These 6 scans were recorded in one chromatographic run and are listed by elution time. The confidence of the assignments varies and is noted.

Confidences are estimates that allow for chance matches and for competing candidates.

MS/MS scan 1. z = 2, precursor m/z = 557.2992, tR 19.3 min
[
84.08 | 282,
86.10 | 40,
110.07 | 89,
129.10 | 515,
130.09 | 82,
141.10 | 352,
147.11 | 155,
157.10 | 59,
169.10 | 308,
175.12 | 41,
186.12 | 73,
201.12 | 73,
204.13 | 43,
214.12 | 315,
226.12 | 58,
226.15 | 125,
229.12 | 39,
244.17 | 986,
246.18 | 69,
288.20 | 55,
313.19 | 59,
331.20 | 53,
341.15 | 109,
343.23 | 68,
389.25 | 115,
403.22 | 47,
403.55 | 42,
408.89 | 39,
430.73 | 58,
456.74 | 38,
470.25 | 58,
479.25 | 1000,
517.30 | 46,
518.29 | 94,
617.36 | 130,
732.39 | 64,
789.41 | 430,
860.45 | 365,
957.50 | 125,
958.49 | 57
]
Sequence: GVPAGDVEK(+57.02)GK
Match confidence: 75%
Fragment matches:
147.11 y1
204.13 y2
389.25 y3
518.29 y4
617.36 y5
732.39 y6
789.41 y7
860.45 y8
430.73 y8^2
957.50 y9
479.25 y9^2
157.10 b2
130.09 y1-17
186.12 y2-18
470.25 y9-18^2
129.10 a2
226.15 a3
141.10 internal-PA-28
169.10 internal-PA
201.12 internal-VE-28
226.12 internal-PAG
229.12 internal-VE
341.15 internal-PAGD
84.08 imm(K-17)

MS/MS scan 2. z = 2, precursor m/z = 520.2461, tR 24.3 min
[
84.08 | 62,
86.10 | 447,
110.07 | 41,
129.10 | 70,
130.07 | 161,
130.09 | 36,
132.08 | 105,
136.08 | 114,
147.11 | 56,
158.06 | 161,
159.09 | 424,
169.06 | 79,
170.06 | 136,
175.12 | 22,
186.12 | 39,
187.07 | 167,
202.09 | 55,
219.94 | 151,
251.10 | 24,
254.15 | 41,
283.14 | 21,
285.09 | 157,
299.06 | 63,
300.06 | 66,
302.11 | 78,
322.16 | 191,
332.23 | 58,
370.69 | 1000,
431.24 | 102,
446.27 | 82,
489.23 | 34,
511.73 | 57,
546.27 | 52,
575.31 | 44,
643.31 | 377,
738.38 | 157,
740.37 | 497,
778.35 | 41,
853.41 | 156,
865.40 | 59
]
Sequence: WDYENK(+57.02)K
Match confidence: 75%
Fragment matches:
147.11 y1
332.23 y2
446.27 y3
575.31 y4
738.38 y5
853.41 y6
302.11 b2
129.10 y1-18
130.09 y1-17
511.73 parent-17^2
84.08 imm(K-17)
136.08 imm(Y)
159.09 imm(W)

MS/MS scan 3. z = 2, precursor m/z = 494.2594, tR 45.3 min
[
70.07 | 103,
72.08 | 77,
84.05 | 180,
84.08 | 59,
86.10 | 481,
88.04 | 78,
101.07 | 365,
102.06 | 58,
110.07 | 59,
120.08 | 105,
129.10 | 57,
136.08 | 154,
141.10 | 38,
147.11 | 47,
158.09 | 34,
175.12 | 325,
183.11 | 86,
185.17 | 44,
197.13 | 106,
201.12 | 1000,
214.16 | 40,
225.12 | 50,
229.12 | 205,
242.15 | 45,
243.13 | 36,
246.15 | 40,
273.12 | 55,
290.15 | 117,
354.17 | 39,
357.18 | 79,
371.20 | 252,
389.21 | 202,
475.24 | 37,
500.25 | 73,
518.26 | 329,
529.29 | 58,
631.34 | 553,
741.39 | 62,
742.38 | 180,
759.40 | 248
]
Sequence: DLQLEVDR
Match confidence: 99%
Bond coverage: 6 of 7; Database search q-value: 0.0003
Fragment matches:
175.12 y1
290.15 y2
389.21 y3
518.26 y4
631.34 y5
759.40 y6
229.12 b2
357.18 b3
158.09 y1-17
273.12 y2-17
500.25 y4-18
741.39 y6-18
742.38 y6-17
88.04 a1
201.12 a2
214.16 internal-LQ-28
225.12 internal-LE-18
242.15 internal-LQ
243.13 internal-LE
72.08 imm(V)
84.05 imm(E-18)
86.10 imm(L/I)
101.07 imm(Q)
102.06 imm(E)

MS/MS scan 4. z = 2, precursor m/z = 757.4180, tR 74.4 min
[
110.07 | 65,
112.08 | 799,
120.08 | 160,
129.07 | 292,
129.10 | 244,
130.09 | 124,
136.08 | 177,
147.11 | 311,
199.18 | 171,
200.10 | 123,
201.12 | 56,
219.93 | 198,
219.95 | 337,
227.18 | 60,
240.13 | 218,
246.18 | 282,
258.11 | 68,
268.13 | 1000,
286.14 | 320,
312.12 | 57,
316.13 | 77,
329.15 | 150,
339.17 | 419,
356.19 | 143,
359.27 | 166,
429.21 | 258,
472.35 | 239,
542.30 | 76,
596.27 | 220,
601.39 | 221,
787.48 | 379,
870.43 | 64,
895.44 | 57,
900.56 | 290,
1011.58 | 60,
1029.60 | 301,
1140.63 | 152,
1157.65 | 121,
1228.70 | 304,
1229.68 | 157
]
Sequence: EK(+27.99)AQELWELIVK
Match confidence: 90%
Bond coverage: 10 of 11
Fragment matches:
147.11 y1
246.18 y2
359.27 y3
472.35 y4
601.39 y5
787.48 y6
900.56 y7
1029.60 y8
1157.65 y9
1228.70 y10
286.14 b2
129.10 y1-18
130.09 y1-17
1140.63 y9-17
268.13 b2-18
339.17 b3-18
596.27 b5-18
895.44 b7-18
199.18 internal-LI-28
200.10 internal-AQ
227.18 internal-LI
258.11 internal-QE
316.13 internal-WE
329.15 internal-AQE
356.19 internal-K(+27.99)AQ
429.21 internal-ELW
542.30 internal-LWEL

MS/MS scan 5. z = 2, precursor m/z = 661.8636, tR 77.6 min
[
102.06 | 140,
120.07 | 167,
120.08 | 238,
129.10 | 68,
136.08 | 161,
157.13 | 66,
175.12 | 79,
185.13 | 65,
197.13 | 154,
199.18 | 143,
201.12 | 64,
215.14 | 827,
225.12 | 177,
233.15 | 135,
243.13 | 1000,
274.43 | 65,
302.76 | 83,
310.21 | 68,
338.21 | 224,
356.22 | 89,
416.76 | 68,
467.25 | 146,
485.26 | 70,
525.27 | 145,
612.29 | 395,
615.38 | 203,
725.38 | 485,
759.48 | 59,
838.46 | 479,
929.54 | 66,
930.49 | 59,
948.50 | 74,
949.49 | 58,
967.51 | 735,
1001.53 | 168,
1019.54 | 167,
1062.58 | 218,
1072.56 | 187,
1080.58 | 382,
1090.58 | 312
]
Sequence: no reliable match

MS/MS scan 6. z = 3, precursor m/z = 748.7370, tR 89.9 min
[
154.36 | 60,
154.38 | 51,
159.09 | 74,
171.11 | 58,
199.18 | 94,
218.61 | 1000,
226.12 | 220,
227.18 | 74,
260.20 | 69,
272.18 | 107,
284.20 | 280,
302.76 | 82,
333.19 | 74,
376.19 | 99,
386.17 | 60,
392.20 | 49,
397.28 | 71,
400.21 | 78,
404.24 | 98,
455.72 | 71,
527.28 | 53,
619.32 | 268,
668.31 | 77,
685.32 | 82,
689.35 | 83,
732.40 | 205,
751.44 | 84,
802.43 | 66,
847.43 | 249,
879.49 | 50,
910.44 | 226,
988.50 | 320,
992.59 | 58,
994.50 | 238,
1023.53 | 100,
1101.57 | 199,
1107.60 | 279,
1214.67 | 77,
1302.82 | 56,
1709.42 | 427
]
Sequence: WLVDGNPQLILFDIGSAAWK as its M+1 isotope
Match confidence: 90%
Bond coverage: 9 of 19; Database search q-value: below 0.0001; Protein match: Glycogen [starch] synthase (Glys, Q9VFC8)
Fragment matches:
333.19 y2
619.32 y6
732.40 y7
847.43 y8
994.50 y9
1107.60 y10
685.32 b6
910.44 b8
1023.53 b9
668.31 b6-17
272.18 a2
376.19 internal-LFD
159.09 imm(W)

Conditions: The specimen is from Drosophila melanogaster. Protease: trypsin. Acquisition details: instrument Q Exactive HF, fragmentation HCD.